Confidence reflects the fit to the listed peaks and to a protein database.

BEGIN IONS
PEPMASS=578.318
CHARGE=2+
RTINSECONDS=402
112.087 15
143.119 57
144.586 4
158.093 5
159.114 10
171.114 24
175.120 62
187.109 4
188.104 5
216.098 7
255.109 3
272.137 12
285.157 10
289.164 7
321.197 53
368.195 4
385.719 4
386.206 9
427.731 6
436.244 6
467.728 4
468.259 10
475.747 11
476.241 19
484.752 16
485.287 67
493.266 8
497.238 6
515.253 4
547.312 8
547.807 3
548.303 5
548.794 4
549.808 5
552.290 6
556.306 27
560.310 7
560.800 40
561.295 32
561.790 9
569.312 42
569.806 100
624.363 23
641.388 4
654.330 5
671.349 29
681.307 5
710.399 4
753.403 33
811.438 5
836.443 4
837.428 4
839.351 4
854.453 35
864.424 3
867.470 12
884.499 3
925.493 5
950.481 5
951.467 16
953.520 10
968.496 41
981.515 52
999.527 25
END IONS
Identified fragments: immonium R-NH3 112.09; a(2) 143.12; y(1)-NH3 158.09; b(2) 171.11; y(1) 175.12; internal-NT-CO 188.10; internal-NT 216.10; y(2)-NH3 272.14; b(3) 285.16; y(2) 289.16; y(5)^2+ 321.20; b(4)-H2O 368.20; y(6)^2+ 385.72; b(4) 386.21; y(7)-NH3^2+ 427.73; y(7)^2+ 436.24; y(4)-NH3 468.26; y(8)-NH3^2+ 484.75; y(4) 485.29; y(8)^2+ 493.27; b(5)-H2O 497.24; b(5) 515.25; y(9)^2+ 549.81; prec-H2O^2+ 569.31; prec-NH3^2+ 569.81; y(5)-NH3 624.36; y(5) 641.39; b(6)-NH3 654.33; b(6) 671.35; y(6)-NH3 753.40; y(7)-NH3 854.45; b(8) 867.47; a(9) 953.52; y(8)-NH3 968.50; b(9) 981.52
Proposed peptide: GLNTERPVNR (99%)
Modified residues: none
Elemental formula: C47H82N18O16
Monoisotopic mass: 1154.6156 Da
Share of listed intensity explained: 74%
Bond coverage: 8 of 9
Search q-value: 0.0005
Protein match: Methylenetetrahydrofolate reductase (DEACI_0514, A0A8S0X389)
Protein positions: 340-349
Species: Acididesulfobacillus acetoxydans
Termini: one end was not made by the enzyme
Order not shown by the fragments: P7-V8

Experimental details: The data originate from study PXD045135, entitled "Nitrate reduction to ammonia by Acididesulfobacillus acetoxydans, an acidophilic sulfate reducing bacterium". The material is from Acididesulfobacillus acetoxydans. Sample conditions: strain: DSM 29876; material: cells; medium: anoxic basal medium with glycerol and yeast extract; time: mid-exponential phase; treatment: sulfate as electron acceptor (20 mM sulfate). The protease used was trypsin. These are HCD spectra acquired on Orbitrap Exploris 480.